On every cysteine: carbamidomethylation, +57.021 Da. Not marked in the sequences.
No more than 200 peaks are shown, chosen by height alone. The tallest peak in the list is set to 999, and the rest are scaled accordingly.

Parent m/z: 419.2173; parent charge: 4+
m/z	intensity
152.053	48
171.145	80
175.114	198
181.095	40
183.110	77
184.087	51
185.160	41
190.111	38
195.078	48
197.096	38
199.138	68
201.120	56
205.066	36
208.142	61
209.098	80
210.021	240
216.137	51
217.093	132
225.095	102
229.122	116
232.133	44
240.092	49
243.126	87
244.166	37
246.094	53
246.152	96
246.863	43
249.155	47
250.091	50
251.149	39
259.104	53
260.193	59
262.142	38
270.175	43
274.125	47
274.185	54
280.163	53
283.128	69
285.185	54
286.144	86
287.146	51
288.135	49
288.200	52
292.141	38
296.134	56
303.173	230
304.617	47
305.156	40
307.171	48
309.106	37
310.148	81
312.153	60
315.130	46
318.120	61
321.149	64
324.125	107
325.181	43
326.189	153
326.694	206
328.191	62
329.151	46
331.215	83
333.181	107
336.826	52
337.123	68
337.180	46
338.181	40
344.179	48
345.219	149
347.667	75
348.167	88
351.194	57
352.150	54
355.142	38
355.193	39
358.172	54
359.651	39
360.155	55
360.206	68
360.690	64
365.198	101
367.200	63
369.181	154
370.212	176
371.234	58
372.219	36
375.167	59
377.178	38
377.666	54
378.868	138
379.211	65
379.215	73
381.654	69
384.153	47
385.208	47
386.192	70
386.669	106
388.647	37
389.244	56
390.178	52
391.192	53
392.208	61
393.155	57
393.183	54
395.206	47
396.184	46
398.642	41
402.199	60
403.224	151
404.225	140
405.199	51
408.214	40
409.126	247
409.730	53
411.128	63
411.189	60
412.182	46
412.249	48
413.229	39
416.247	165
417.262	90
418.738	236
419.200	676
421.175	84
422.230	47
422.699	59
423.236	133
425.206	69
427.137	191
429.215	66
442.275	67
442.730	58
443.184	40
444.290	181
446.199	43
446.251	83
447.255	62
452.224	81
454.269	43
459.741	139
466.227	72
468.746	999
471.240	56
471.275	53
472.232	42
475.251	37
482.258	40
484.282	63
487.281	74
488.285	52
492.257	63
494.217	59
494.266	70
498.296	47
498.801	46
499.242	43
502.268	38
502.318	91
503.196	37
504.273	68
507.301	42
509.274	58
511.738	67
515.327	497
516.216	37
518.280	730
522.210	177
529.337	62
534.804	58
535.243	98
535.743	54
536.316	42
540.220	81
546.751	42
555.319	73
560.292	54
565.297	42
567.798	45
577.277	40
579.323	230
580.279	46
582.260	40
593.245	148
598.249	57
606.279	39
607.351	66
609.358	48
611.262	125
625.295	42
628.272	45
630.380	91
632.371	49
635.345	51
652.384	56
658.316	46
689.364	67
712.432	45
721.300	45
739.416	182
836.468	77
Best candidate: ECHLAQVPSHAVVAR
Est. probability: 0.99
Molecular formula: C71H116N24O21S
Calculated monoisotopic mass: 1672.8468 Da
Mass error: -4.0 ppm
Bond coverage: 10 of 14
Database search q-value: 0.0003
Precursor neutral mass: 1672.840 Da
Order taken from the database: E1-H3, Q6-V7, A14-R15
Labelled peaks: 205.07 (b3-H2O(2+)), 246.15 (y2), 296.13 (internal SHA), 326.69 (y6(2+)), 345.22 (y3), 370.21 (y7(2+)), 393.18 (internal PSHA), 409.13 (b3-H2O), 409.73 (y8-H2O(2+)), 427.14 (b3), 444.29 (y4), 492.26 (internal PSHAV), 498.30 (y5-NH3), 511.74 (b9(2+)), 515.33 (y5), 522.21 (b4-H2O), 540.22 (b4), 593.25 (b5-H2O), 611.26 (b5), 652.38 (y6), 721.30 (b6-H2O), 739.42 (y7), 836.47 (y8)

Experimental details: Proteins were subjected to digestion with trypsin. Instrument used: impact II.